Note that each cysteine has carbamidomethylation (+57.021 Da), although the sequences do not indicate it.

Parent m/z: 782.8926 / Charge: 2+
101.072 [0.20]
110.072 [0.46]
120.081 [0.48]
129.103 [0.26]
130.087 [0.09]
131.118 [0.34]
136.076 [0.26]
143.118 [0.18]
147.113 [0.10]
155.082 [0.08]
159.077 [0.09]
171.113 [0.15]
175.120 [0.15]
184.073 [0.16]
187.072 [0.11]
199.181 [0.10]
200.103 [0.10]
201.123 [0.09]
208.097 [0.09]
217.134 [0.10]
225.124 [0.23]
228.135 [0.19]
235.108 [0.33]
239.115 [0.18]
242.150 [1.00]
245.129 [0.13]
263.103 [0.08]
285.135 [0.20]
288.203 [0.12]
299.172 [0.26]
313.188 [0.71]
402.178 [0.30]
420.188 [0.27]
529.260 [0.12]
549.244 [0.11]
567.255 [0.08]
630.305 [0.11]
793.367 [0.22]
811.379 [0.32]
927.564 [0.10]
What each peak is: 420.188 is y3 +HTY | 567.255 is y4 +F | 811.379 is y6 +PF | 242.150 is b2 +IQ | 313.188 is b3 +A | 402.178 is y3-H2O | 549.244 is y4-H2O | 793.367 is y6-H2O | 225.124 is b2-NH3 | 143.118 is int(AV-CO) | 171.113 is int(AV) | 200.103 is int(QA) | 217.134 is int(PF-CO) | 228.135 is int(VQ) | 239.115 is int(HT) | 245.129 is int(PF) | 285.135 is int(FH) | 299.172 is int(QAV) | 529.260 is int(PFFH) | 630.305 is int(PFFHT) | 101.072 is immonium Q | 110.072 is immonium H | 120.081 is immonium F | 136.076 is immonium Y
Possible peptides:
1. IQAVQVDPFFHTY (good, 85%)
2. something unlisted (speculative, 15%)
PTMs: none
Elemental formula: C75H105N17O20
Calculated monoisotopic mass: 1563.7722 Da
Backbone bonds with an ion: 5 of 12
Protein match: RNA binding effector protein Scp160 (NCU03897, V5IM50)
Position in protein: 539-551
Cleavage: one end was not made by the enzyme
Order not fixed by the main ion series: I1-Q2, V4-D7, P8-F9, H11-Y13

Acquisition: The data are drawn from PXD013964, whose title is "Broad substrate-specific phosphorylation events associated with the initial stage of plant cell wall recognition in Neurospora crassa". Sample species: Neurospora crassa. Experimental condition: strain: FGSC 2489; genotype: wild type; medium: Vogel's salts, pre-grown on 2% sucrose; treatment: D-galacturonic acid + L-rhamnose; dose: 1 mM each; time: 2 minute. Proteolysis was carried out with trypsin. Spectra from Q Exactive.